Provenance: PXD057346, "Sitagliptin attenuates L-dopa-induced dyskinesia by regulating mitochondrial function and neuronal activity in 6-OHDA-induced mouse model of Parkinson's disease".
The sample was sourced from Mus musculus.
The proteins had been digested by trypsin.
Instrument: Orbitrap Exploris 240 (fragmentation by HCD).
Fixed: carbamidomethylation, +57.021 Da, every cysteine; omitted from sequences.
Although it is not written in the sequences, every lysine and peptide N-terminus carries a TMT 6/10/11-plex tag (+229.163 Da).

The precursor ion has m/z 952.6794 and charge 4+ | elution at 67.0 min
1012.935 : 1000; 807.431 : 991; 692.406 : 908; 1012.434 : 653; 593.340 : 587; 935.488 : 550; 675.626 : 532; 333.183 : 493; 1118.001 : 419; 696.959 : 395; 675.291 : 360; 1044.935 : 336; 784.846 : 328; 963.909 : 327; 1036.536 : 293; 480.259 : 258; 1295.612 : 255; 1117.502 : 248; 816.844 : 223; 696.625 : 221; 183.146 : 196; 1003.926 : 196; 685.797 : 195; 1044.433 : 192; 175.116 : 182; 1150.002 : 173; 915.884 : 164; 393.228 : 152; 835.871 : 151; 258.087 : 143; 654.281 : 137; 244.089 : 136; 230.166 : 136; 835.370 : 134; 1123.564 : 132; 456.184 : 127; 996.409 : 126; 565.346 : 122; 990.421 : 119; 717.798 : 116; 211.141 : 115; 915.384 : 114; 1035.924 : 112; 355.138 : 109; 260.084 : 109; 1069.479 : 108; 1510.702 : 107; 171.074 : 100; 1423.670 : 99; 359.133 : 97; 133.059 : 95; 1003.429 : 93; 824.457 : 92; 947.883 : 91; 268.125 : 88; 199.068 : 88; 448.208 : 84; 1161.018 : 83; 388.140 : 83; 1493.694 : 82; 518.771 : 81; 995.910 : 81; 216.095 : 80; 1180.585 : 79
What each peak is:
y1 175.116
y3 333.183
y4 448.208
y12^2+ 717.798
y14^2+ 816.844
y17^2+ 995.910
y18^2+ 1044.433
y18^3+ 696.625
b1 393.228
b2 480.259
b3 593.340
b4 692.406
b5 807.431
b6 935.488
b7 1036.536
b8 1123.564
b9 1180.585
b10 1295.612
b11 1423.670
b12 1510.702
y4-NH3^2+ 216.095
y12-CH4SO^2+ 685.797
y14-CH4SO^2+ 784.846
y17-CH4SO^2+ 963.909
y18-CH4SO^2+ 1012.434
y18-NH3^2+ 1035.924
a3 565.346
int PL-CO 183.146
int PL 211.141
int DQ 244.089
int PC 258.087
int SGD 260.084
int PPC 355.138
int PCT 359.133
int SGDQ 388.140
int PPCT 456.184
int PPCTPT 654.281
tag ion 230.166
y18^3+ isotope 696.959
y17^2+ isotope 996.409
y18-CH4SO^2+ isotope 1012.935
y18^2+ isotope 1044.935
Ranked matches:
1. YSLVDQTSGDQSPLPPCTPTPPCAEM[Oxidation]REDSAR | 99%
Modifications: oxidation on M26
Chemical formula: C155[13C]4H252N43[15N]O58S3
Theoretical neutral mass: 3806.7389 Da
Mass error: -13.2 ppm
Bonds covered: 19 of 31
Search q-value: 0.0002
Protein match: Tyrosine-protein phosphatase non-receptor type 11 (Ptpn11, P35235)
Residues the ladder does not order: P13-L14, P16-T18, P19-T20, P21-E28, S30-A31